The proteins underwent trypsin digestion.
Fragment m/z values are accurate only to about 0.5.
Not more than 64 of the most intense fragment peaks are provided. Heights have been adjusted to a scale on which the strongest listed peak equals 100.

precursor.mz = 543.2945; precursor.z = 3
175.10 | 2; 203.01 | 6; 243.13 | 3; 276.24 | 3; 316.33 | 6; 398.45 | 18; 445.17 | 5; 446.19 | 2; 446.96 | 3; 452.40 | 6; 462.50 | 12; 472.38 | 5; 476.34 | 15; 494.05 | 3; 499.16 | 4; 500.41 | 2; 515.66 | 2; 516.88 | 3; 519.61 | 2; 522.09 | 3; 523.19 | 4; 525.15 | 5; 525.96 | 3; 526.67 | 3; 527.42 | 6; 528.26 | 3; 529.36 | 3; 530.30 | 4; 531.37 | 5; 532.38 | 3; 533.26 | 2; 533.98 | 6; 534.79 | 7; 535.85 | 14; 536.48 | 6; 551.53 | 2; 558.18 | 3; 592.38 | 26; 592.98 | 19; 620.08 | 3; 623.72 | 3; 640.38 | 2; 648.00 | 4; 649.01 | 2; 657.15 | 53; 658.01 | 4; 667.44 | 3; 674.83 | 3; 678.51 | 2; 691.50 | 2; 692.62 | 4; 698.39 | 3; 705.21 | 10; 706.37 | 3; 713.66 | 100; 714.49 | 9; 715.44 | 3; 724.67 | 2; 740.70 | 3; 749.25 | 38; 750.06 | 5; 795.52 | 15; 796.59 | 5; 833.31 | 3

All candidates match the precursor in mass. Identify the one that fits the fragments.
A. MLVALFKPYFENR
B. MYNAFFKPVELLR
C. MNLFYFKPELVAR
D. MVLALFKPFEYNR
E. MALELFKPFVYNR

Candidate E, MALELFKPFVYNR.

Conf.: confident, 99%
Matched peaks:
m/z 203.01: b2
m/z 316.33: b3
m/z 398.45: y6^2
m/z 445.17: b4
m/z 452.40: y3
m/z 462.50: y7^2
m/z 476.34: y11^3
m/z 535.85: y8^2
m/z 558.18: b5
m/z 592.38: y9^2
m/z 657.15: y10^2
m/z 698.39: y5
m/z 705.21: b6 or y11-NH3^2
m/z 713.66: y11^2
m/z 749.25: y12^2
m/z 795.52: y6
m/z 796.59: y6+i